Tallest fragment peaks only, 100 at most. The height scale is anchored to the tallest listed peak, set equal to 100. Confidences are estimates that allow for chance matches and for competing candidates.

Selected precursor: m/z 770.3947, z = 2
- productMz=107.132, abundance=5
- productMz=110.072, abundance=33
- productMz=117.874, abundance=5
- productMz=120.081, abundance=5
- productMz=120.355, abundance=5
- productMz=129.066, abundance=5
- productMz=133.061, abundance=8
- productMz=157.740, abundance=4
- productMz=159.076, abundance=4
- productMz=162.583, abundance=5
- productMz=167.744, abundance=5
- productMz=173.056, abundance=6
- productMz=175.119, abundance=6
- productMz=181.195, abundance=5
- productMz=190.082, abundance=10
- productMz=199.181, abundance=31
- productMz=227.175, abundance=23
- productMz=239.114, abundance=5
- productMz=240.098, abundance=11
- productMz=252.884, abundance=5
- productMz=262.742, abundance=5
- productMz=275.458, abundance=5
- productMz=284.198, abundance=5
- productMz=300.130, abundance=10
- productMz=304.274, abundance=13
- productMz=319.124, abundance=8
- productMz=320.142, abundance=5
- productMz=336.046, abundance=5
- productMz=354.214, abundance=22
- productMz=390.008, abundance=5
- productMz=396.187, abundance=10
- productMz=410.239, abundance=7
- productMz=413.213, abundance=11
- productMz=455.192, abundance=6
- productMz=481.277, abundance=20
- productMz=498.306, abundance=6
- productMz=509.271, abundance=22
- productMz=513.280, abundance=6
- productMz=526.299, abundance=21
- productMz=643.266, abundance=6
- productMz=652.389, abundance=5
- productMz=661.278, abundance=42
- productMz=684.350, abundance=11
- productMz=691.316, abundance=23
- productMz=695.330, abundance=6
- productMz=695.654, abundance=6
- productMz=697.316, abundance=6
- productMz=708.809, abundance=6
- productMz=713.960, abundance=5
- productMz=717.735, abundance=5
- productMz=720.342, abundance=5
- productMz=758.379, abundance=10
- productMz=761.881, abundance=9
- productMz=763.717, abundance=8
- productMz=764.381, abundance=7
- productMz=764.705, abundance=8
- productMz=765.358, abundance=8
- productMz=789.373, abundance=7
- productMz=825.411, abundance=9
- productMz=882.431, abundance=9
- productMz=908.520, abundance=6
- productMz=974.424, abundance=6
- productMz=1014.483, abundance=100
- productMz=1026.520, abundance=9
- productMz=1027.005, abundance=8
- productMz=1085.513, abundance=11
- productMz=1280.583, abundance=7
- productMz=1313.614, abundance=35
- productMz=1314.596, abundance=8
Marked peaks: 133.061 = y1, 159.076 = internal SA, 173.056 = y2-NH3, 190.082 = y2, 199.181 = a2, 227.175 = b2, 284.198 = b3, 300.130 = internal GGNA, 319.124 = y3, 354.214 = internal PQK, 498.306 = a6, 509.271 = b6-NH3, 526.299 = b6, 643.266 = y7-H2O, 661.278 = y7, 761.881 = p-NH3++, 789.373 = y8, 1014.483 = y10, 1085.513 = y11, 1313.614 = y14
Best hit: ILGGNAPQKPSSAEGN
Estimated probability: 99%
Precursor mass error: +3.9 ppm; Explained intensity: 50%; Bond coverage: 9 of 15; Order not fixed by the main ion series: G4-N5, P7-Q8, P10-A13

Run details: Taxon: Homo sapiens. The sample: strain: U2OS; material: cells; method: Q Exactive HF; fraction: F3. Fragmented using HCD.